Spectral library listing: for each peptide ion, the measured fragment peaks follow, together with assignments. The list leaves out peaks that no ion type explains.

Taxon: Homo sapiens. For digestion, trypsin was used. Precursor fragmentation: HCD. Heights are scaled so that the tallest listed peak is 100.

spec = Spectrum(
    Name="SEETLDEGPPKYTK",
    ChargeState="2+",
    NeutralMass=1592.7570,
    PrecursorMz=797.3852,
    ms2=[
    (1248.642,17,"y11"),
    (1147.597,34,"y10"),
    (1034.513,84,"y9"),
    (919.483,54,"y8"),
    (790.440,76,"y7"),
    (733.424,61,"y6"),
    (689.349,8,"y12 2+"),
    (574.307,9,"y10 2+"),
    (447.171,16,"b4"),
    (429.161,18,"b4-H2O"),
    (411.224,12,"y3"),
    (346.126,37,"b3"),
    (323.206,7,"int PPK"),
    (248.160,16,"y2"),
    (231.097,9,"int ET"),
    (217.081,100,"b2"),
    (213.086,8,"int ET-H2O"),
    (189.087,51,"a2"),
    (147.112,12,"y1"),
    (136.075,14,"immonium Y"),
    (129.102,18,"y1-H2O")
]
)
How sure: firm

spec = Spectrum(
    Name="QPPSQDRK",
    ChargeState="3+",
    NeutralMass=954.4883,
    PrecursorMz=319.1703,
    ms2=[
    (730.377,3,"y6"),
    (633.330,23,"y5"),
    (615.319,1,"y5-H2O"),
    (584.276,1,"int PSQDR"),
    (546.297,8,"y4"),
    (529.275,6,"y4-NH3"),
    (418.244,8,"y3"),
    (405.200,1,"b7 2+"),
    (392.193,3,"b4-H2O"),
    (365.695,18,"y6 2+"),
    (357.182,1,"y6-NH3 2+"),
    (317.169,5,"y5 2+"),
    (313.500,5,"p-H2O 3+ iso1"),
    (313.166,4,"p-H2O 3+"),
    (305.160,3,"b3-H2O"),
    (303.214,7,"y2"),
    (216.097,1,"int SQ"),
    (209.092,14,"b2-NH3"),
    (208.108,24,"b2-H2O"),
    (185.092,2,"int PS"),
    (157.097,5,"int PS-CO"),
    (152.111,15,"y2 2+"),
    (143.598,2,"y2-NH3 2+"),
    (130.086,2,"y1-NH3"),
    (129.102,4,"y1-H2O"),
    (112.088,1,"immonium R-NH3"),
    (101.072,6,"a1"),
    (84.081,13,"immonium K-NH3"),
    (84.045,21,"immonium Q-NH3"),
    (70.066,100,"immonium P")
]
)
How sure: firm

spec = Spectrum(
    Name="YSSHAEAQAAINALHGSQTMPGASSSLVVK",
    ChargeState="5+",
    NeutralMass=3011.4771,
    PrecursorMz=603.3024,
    ms2=[
    (1129.521,5,"b11"),
    (1016.448,38,"b10"),
    (969.455,6,"b19 2+"),
    (960.459,20,"b19-H2O 2+"),
    (945.397,18,"b9"),
    (944.541,100,"y10"),
    (926.530,58,"y10-H2O"),
    (918.937,20,"b18 2+"),
    (909.930,6,"b18-H2O 2+"),
    (876.462,11,"y18-H2O 2+"),
    (874.361,24,"b8"),
    (854.912,13,"b17 2+"),
    (847.494,39,"y9"),
    (845.908,10,"b17-H2O 2+"),
    (829.473,23,"y9-H2O"),
    (790.460,16,"y8"),
    (746.302,24,"b7"),
    (728.304,43,"b7-H2O"),
    (719.432,6,"y7"),
    (701.409,7,"y7-H2O"),
    (675.273,16,"b6"),
    (546.228,7,"b5"),
    (545.367,5,"y5"),
    (528.215,4,"b5-H2O"),
    (509.227,13,"b10 2+ iso1"),
    (508.726,13,"b10 2+"),
    (475.195,5,"b4"),
    (473.207,32,"b9 2+"),
    (472.773,72,"y10 2+"),
    (464.197,17,"b9-H2O 2+"),
    (463.769,68,"y10-H2O 2+"),
    (437.687,23,"b8 2+"),
    (338.144,4,"b6 2+"),
    (246.182,14,"y2"),
    (228.134,13,"int IN"),
    (226.119,5,"int PGA"),
    (223.108,5,"a2")
]
)
How sure: firm